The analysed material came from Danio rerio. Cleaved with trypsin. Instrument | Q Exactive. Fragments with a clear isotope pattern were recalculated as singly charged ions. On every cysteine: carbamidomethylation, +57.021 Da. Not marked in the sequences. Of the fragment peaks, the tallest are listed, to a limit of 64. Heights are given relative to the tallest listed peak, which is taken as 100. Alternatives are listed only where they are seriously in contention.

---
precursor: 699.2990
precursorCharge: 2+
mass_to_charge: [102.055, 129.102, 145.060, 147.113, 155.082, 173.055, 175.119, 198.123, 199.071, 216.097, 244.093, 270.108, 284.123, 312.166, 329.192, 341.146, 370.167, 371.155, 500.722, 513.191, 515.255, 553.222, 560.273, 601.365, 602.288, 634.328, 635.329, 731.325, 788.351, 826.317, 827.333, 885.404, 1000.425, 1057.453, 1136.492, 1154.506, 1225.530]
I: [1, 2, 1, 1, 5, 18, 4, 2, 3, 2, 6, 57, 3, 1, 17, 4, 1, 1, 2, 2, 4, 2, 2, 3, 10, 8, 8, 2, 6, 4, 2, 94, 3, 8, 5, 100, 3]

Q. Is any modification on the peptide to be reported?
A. None.

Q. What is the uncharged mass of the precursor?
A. 1396.583 Da, found by subtracting 1.00728 from the m/z and multiplying the difference by 2.

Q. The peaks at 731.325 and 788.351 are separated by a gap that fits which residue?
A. Between the peaks lies a gap of 57.026, matching glycine (G), for which the residue mass is 57.021.

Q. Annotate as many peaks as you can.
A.
175.12  y1
329.19  y3
515.26  y5
602.29  y6
731.33  y7
788.35  y8
885.40  y9
1000.43  y10
500.72  y10²⁺
1057.45  y11
1154.51  y12
1225.53  y13
173.06  b2
244.09  b3
341.15  b4
513.19  b6
312.17  y3-NH3
1136.49  y12-H2O
145.06  a2
216.10  a3
155.08  internal-PG
270.11  internal-PGD
284.12  internal-PGE
371.16  internal-PGES
553.22  internal-PGDPGE
102.06  E immonium

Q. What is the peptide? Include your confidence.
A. {"DGAPGDPGESGEPGR": "99%"}

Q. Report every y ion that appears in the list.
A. y1, y3, y5, y6, y7, y8, y9, y10, y11, y12 and y13.